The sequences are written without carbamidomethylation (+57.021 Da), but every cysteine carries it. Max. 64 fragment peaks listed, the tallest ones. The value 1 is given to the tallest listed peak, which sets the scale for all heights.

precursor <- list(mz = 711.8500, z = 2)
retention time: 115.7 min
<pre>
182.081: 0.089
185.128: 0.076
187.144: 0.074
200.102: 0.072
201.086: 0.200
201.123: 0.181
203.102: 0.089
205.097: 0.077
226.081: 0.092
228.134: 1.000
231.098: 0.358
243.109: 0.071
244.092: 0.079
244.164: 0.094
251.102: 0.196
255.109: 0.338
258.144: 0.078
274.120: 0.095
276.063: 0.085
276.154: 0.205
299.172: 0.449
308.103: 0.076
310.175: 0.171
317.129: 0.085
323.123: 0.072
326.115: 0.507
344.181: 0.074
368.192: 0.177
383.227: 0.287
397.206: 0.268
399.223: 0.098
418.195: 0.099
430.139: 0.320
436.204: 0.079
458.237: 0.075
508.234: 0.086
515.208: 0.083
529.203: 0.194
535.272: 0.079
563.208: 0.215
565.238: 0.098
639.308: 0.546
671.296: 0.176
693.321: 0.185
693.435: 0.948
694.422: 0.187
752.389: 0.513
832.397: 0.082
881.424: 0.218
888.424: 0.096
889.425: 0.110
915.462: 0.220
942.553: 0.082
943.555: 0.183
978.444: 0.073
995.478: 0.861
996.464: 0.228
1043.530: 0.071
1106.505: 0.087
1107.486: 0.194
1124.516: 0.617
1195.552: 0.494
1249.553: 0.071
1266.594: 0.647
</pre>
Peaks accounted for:
310.175,y2
397.206,y3
639.308,y5
752.389,y6
881.424,y7
995.478,y8
1124.516,y9
1195.552,y10
1266.594,y11
228.134,b2
299.172,b3
671.296,b6
508.234,y4-NH3
368.192,y6-NH3++
978.444,y8-NH3
1106.505,y9-H2O
1107.486,y9-NH3
1249.553,y11-NH3
201.086,int AE
226.081,int EN-H2O
243.109,int NQ
244.092,int EN
251.102,int SY
Sequence: (carb)-IAAENELNQSYK - confident
PTMs: carbamylation on the N-terminus
Molecular formula: C60H95N17O23
Precursor error: +4.8 ppm
Matched intensity: 52%
Species: Homo sapiens
Precursor neutral mass: 1421.685 Da

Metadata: Sample origin: Homo sapiens. Proteins were cut into peptides with trypsin. Which fragmentation method? HCD.